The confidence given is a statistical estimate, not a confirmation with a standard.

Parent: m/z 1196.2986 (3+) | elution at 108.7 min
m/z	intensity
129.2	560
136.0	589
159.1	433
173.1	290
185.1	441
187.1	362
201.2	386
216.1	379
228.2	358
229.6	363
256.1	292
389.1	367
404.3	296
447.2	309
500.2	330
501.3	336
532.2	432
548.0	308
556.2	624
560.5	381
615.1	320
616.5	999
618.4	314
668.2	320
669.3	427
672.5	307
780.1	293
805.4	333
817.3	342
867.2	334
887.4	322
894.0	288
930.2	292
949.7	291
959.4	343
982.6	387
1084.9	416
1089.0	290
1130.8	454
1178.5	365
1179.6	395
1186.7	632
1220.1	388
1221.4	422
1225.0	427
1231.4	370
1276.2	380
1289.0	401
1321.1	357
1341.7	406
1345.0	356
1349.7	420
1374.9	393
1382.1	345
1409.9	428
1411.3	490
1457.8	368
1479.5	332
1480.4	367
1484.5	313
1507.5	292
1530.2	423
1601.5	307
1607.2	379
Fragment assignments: 404.3 is y3, 560.5 is y5, 887.4 is y8, 1186.7 is y11, 1349.7 is y12, 1178.5 is y21(2+), 1480.4 is y26(2+), 185.1 is b2, 256.1 is b3, 500.2 is b5, 616.5 is b11(2+), 129.2 is y1-H2O, 780.1 is y21-H2O(3+), 228.2 is a3, 1457.8 is b13 or b26(2+), 136.0 is imm Y
Proposed sequence: IAAPFKQAEFQILYGEGINFYGELVDLGVKEK (probable)
Formula: C169H256N38O48
Explained intensity: 28%
Cleavages seen: 10 of 31
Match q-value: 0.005
Measured neutral mass: 3585.874 Da
Stretches of unproven order: I1-A2, P4-F5, Q7-Q11, I12-F20, G22-L24, V25-L27, G28-V29, K30-K32

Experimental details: Protease for the digest: trypsin. MS2 spectra: HCD, acquired on Orbitrap Fusion. Expect fragment mass errors of up to 0.5 m/z.